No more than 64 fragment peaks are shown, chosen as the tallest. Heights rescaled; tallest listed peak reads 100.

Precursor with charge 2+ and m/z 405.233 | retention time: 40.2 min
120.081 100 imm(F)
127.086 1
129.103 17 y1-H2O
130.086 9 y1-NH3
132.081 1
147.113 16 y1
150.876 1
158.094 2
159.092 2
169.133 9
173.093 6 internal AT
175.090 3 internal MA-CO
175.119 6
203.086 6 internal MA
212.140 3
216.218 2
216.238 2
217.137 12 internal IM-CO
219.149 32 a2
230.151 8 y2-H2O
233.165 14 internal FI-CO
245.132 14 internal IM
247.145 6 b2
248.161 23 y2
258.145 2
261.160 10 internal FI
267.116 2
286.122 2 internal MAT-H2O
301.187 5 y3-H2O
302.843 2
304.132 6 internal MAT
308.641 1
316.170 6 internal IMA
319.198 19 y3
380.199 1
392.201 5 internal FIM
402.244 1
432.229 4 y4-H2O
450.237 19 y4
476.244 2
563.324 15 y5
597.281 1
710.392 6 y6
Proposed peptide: VFIMATK
Conf.: 98%
Alternatives: -
Elemental formula: C38H64N8O9S; Intensity explained: 89%; Bond coverage: 6 of 6; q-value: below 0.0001; Taxon: Proteus mirabilis; Stretches of unproven order: none

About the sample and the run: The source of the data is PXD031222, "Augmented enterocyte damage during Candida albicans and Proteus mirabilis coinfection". Species in the dataset: Candida albicans and Proteus mirabilis HI4320. The sample: strain: HI4320; medium: KBM cell culture medium; treatment: none (unconditioned medium); time: 5 h. The peptides come from proteins digested with trypsin. Data acquired on Q Exactive HF.